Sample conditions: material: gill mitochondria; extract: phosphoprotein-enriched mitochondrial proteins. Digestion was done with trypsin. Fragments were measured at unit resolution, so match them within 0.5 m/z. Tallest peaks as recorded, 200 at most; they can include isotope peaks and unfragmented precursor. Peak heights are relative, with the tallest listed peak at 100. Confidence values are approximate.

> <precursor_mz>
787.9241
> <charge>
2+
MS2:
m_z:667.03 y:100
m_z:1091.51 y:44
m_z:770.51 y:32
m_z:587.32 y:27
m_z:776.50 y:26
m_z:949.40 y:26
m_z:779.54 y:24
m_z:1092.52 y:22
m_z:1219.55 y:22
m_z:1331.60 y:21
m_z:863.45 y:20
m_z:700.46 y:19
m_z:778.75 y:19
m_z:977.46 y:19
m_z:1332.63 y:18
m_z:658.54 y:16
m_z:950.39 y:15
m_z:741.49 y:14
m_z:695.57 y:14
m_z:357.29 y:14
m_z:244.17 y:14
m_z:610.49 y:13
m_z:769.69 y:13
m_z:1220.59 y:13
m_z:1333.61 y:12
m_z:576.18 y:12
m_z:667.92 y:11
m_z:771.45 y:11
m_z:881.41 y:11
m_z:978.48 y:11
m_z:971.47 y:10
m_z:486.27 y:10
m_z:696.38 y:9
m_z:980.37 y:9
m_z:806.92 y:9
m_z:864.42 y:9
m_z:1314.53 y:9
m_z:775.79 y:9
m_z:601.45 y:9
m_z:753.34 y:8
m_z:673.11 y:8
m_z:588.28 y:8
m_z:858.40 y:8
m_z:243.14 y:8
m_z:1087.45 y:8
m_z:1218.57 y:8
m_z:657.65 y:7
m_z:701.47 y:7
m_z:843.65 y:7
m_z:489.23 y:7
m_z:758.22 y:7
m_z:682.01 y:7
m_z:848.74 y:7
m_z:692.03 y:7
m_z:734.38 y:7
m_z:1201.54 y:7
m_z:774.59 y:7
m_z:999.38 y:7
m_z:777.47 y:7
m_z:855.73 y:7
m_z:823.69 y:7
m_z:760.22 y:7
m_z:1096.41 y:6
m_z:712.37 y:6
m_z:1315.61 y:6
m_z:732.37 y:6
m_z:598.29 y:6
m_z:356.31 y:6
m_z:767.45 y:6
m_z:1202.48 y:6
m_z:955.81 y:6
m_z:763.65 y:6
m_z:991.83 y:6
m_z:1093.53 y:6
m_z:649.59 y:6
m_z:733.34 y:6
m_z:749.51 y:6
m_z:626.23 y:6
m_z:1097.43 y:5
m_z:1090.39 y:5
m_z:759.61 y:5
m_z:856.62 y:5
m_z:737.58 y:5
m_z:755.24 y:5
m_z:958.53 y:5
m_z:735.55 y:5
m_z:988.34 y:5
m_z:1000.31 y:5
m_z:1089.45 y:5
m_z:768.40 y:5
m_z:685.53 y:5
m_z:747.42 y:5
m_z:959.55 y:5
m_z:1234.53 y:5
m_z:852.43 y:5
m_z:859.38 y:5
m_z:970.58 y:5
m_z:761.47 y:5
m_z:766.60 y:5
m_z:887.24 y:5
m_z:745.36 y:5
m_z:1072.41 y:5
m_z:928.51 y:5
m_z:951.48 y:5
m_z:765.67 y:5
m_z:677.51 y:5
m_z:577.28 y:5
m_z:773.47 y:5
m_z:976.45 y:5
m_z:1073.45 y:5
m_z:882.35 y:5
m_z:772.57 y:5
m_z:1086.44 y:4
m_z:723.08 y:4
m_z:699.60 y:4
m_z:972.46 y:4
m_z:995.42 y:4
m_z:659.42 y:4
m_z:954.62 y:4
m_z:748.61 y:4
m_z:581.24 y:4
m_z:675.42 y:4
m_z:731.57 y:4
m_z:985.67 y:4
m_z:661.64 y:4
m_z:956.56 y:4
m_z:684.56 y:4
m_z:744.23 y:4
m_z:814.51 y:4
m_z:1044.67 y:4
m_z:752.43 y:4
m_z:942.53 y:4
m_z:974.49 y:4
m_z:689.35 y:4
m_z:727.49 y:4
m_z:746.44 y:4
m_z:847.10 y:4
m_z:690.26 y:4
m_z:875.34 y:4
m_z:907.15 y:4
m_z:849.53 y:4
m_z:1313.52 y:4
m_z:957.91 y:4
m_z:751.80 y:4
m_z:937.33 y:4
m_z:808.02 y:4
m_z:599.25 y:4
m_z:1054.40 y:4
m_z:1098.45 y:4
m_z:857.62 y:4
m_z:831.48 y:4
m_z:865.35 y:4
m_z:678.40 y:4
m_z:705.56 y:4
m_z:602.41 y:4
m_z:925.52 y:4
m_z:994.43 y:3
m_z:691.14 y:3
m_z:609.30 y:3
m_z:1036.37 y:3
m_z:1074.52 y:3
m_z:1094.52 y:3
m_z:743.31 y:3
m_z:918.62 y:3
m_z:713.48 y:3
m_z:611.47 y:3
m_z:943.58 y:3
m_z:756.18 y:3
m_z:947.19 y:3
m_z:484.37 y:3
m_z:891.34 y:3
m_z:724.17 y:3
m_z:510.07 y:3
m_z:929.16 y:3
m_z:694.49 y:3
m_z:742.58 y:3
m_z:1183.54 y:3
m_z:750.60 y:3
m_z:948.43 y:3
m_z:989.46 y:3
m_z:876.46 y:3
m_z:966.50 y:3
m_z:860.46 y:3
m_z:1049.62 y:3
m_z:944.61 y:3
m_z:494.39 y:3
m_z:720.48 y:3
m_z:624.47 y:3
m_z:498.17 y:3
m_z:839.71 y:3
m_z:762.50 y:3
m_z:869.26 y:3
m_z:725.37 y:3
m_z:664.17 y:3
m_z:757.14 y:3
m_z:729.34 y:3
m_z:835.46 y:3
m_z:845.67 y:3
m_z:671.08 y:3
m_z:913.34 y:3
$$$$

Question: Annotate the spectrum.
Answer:
ion	m/z
b2	243.14
y2	244.17
y3	357.29
y4	486.27
b5-NH3	581.24
y5	587.32
y5 M+1	588.28
b5	598.29
y10-H2O²⁺	601.45
y10²⁺	610.49
y11²⁺	667.03
y6	700.46
y6 M+1	701.47
b6	712.37
b6 M+1	713.48
precursor-H2O²⁺	778.75
b7-NH3	858.40
b7-NH3 M+1	859.38
y7	863.45
y7 M+1	864.42
b7	875.34
b8-NH3	971.47
b8-NH3 M+1	972.46
y8	977.46
y8 M+1	978.48
b9	1089.45
y9	1091.51
y9 M+1	1092.52
b10	1218.57
y10	1219.55
y10 M+1	1220.59
b11	1331.60
y11	1332.63
y11 M+1	1333.61

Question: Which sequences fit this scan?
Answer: LELQNNYLTELPK, firm

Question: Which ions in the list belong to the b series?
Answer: b2, b5, b6, b7, b9, b10 and b11.